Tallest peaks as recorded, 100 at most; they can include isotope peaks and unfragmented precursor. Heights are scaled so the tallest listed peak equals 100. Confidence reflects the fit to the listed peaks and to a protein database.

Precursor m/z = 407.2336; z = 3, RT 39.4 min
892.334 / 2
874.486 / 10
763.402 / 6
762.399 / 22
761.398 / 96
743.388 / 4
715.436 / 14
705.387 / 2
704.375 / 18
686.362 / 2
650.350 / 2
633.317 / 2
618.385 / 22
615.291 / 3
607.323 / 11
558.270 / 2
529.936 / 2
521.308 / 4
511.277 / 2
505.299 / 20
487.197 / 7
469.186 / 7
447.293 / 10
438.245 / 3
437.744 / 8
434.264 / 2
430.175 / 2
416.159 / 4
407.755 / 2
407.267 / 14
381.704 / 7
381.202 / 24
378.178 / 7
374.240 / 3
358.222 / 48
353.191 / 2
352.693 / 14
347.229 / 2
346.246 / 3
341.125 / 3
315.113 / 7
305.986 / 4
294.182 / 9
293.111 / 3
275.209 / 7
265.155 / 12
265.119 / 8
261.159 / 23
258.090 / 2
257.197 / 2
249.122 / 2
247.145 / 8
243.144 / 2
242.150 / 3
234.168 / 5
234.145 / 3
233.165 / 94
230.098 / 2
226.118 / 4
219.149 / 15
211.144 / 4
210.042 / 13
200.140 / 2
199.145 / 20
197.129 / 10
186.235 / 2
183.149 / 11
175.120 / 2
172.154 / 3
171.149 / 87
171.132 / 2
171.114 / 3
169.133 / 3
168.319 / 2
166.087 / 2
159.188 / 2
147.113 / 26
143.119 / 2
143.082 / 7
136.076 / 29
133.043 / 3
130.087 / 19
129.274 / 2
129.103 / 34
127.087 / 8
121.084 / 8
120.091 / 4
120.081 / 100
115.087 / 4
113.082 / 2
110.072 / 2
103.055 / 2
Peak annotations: {"147.113": "y1", "275.209": "y2", "346.246": "y3", "447.293": "y4", "607.323": "y5", "704.375": "y6", "352.693": "y6 2+", "761.398": "y7", "381.202": "y7 2+", "874.486": "y8", "437.744": "y8 2+", "511.277": "y9 2+", "199.145": "b2", "129.103": "y1-H2O", "130.087": "y1-NH3", "257.197": "y2-H2O", "686.362": "y6-H2O", "743.388": "y7-H2O", "171.149": "a2", "143.119": "internal IG-CO", "171.114": "internal IG", "200.140": "internal AK", "219.149": "internal VF-CO", "230.098": "internal PC[Carbamidomethyl]-CO", "233.165": "internal FI-CO", "247.145": "internal VF", "258.090": "internal PC[Carbamidomethyl]", "261.159": "internal FI", "315.113": "internal GPC[Carbamidomethyl]", "416.159": "internal GPC[Carbamidomethyl]T", "430.175": "internal PC[Carbamidomethyl]TA", "558.270": "internal PC[Carbamidomethyl]TAK", "120.081": "imm. F", "133.043": "imm. C(cam)", "121.084": "imm. F isotope", "172.154": "a2 isotope", "234.168": "internal FI-CO isotope", "381.704": "y7 2+ isotope", "438.245": "y8 2+ isotope", "762.399": "y7 isotope", "763.402": "y7 2nd isotope"}
Proposed peptide: VVFIGPC[Carbamidomethyl]TAKK
Estimated confidence: very high
Intensity explained: 68% | Bond coverage: 9 of 10 | Measured neutral mass: 1218.679 Da | Stretches of unproven order: none

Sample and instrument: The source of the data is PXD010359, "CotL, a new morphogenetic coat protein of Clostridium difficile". Sample: Clostridioides difficile 630. Recorded for this sample: strain: 630; material: spores; extract: total spore proteins, urea 8 M. The peptides come from proteins digested with trypsin. Fragmentation by HCD; spectra measured on Q Exactive HF.